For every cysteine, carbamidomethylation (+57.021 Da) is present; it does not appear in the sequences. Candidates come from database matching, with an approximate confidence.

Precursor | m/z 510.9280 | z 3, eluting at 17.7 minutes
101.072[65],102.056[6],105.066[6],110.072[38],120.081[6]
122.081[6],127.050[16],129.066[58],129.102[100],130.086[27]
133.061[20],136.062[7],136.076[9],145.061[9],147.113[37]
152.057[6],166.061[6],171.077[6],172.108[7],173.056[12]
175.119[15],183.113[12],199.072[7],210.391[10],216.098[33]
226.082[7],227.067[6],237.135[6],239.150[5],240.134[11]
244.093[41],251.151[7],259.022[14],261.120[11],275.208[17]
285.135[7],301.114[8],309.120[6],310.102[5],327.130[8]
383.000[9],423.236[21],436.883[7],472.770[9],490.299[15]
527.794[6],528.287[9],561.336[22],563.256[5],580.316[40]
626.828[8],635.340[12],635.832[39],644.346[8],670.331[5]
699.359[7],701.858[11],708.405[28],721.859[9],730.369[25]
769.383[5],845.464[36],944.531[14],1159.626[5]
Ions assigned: 147.113 = y1, 275.208 = y2, 490.299 = y4, 561.336 = y5, 708.405 = y6, 845.464 = y7, 423.236 = y7++, 944.531 = y8, 472.770 = y8++, 1159.626 = y10, 580.316 = y10++, 644.346 = y11++, 701.858 = y12++, 730.369 = y13++, 129.066 = b2, 244.093 = b3, 129.102 = y1-H2O, 130.086 = y1-NH3, 527.794 = y9-H2O++, 528.287 = y9-NH3++, 635.340 = y11-H2O++, 635.832 = y11-NH3++, 721.859 = y13-NH3++, 226.082 = b3-H2O, 101.072 = a2, 216.098 = a3, 145.061 = int. GD-CO, 173.056 = int. GD, 237.135 = int. VH, 285.135 = int. HF, 301.114 = int. GDQ, 110.072 = imm H, 120.081 = imm F
Leading candidate: AGDQSQVHFASQKK
How sure: confident, 99%
Mods: none | Formula: C65H103N21O22 | Calculated monoisotopic mass: 1529.7587 Da | Matched intensity: 75% | Bonds covered: 11 of 13

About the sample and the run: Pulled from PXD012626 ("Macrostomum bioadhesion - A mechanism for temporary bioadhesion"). The specimen is from Macrostomum lignano. Sample conditions: strain: DV1. Peptides were produced with trypsin as the protease. The spectra come from Q Exactive, and fragmentation was by HCD.